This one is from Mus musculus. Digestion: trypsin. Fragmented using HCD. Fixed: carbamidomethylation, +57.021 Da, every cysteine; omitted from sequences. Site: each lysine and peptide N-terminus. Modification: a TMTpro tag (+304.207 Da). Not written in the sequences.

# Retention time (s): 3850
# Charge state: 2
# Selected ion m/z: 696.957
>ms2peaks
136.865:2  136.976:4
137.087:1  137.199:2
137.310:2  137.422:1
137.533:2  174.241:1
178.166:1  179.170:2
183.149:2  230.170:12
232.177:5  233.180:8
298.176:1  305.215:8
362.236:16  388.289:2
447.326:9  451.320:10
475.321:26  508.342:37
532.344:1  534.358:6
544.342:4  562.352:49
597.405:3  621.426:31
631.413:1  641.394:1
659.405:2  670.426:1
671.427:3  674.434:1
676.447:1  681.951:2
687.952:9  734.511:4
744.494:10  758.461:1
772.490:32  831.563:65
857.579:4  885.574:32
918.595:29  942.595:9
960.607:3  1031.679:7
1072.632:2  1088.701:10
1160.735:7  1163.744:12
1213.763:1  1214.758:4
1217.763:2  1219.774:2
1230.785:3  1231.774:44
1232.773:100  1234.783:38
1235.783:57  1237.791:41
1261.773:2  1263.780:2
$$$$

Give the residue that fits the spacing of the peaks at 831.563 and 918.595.
The gap amounts to 87.032; the matching residue is serine (S) at residue mass 87.032.

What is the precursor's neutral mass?
1391.899 Da, the result of (m/z minus 1.00728) times 2.

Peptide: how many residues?
8 residues long.

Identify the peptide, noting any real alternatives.
GLSPILGK
Estimated confidence: 99%
Lower-ranked matches: none

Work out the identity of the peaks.
int LSP (298.176) | tag ion (305.215) | b1 (362.236) | a2 (447.326) | y1 (451.320) | b2 (475.321) | y2 (508.342) | a3 (534.358) | b3-18 (544.342) | b3 (562.352) | y3 (621.426) | a4 (631.413) | b4-18 (641.394) | b4 (659.405) | parent-18(2+) (687.952) | y4 (734.511) | a5 (744.494) | b5 (772.490) | y5 (831.563) | a6 (857.579) | b6 (885.574) | y6 (918.595) | b7 (942.595) | y7 (1031.679)

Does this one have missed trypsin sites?
None present.

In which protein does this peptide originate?
Serine/threonine-protein phosphatase 2A 65 kDa regulatory subunit A alpha isoform (Ppp2r1a, Q76MZ3), residues 351 to 358.

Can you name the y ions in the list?
y1, y2, y3, y4, y5, y6 and y7.

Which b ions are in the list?
b1, b2, b3, b4, b5, b6 and b7.